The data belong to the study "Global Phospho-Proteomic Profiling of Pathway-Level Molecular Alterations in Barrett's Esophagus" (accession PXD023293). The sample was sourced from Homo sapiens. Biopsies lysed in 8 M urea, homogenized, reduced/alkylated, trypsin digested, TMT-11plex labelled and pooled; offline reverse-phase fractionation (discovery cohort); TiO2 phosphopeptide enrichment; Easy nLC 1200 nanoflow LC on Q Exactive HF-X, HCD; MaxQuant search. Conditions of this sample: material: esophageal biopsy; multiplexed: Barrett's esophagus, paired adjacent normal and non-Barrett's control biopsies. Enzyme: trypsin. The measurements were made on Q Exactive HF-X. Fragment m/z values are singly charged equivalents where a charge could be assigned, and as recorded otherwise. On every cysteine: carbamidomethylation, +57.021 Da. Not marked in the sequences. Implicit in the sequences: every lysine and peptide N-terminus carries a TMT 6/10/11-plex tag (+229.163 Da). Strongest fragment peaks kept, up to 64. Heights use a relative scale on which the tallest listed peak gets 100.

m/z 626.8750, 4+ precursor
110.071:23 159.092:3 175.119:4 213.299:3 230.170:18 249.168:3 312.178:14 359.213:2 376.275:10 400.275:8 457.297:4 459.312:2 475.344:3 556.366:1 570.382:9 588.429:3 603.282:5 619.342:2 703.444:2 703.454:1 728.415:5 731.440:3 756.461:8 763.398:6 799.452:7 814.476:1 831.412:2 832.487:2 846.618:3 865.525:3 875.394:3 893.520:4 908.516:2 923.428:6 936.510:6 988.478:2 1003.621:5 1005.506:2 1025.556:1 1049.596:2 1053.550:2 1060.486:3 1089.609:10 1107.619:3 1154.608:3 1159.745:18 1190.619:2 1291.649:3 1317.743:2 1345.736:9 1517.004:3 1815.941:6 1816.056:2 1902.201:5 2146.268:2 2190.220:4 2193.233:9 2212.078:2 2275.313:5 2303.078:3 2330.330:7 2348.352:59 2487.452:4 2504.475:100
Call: EEDSANLKPSELKK
Estimated probability: 90%
Calculated monoisotopic mass: 2503.4669 Da | Precursor mass error: +1.6 ppm | Cleavages seen: 7 of 13 | Protein match: CD2-associated protein (CD2AP, Q9Y5K6) | Position in protein: 524-537 | Taxon: Homo sapiens | Neutral mass: 2503.471 Da
What each peak is:
* 376.275 = y1 +K
* 846.618 = y3 +LK
* 1159.745 = y6 +PSE
* 1517.004 = y7 +K
* 1902.201 = y11
* 2146.268 = y13 +ED
* 359.213 = b1 +E
* 603.282 = b3 +ED
* 875.394 = b6 +SAN
* 988.478 = b7 +L
* 1345.736 = b8 +K
* 1317.743 = a8
* 2504.475 = precursor
* 230.170 = intact tag